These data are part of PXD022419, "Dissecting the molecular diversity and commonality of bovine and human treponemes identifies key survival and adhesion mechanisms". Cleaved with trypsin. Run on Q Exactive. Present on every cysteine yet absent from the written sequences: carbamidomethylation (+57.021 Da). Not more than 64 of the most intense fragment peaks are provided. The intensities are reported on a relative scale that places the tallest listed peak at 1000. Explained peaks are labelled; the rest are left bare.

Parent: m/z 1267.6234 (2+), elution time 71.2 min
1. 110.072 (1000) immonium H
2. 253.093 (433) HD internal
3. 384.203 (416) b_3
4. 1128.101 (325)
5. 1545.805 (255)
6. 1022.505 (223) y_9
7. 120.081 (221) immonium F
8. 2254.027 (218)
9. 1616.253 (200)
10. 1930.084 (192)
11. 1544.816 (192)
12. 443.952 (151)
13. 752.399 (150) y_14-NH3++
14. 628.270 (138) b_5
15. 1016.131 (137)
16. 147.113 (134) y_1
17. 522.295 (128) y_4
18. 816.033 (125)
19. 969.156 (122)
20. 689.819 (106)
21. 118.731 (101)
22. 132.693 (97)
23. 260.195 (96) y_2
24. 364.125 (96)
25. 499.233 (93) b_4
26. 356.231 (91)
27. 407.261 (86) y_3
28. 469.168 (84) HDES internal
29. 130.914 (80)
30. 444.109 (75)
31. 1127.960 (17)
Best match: FVHDESLADANTVIGNVTEDFIK [90%]
Mods: none
Chemical formula: C112H172N28O39
Calculated monoisotopic mass: 2533.2336 Da
Precursor mass error: -0.6 ppm
Explained intensity: 55%
Protein match: 5'-nucleotidase, C-terminal domain protein (Modular protein) (FUT82_02800, A0A0B7GW18)
Position in protein: 352-374
Observed mass: 2533.232 Da
Stretches of unproven order: F1-H3, S6-I14, G15-E19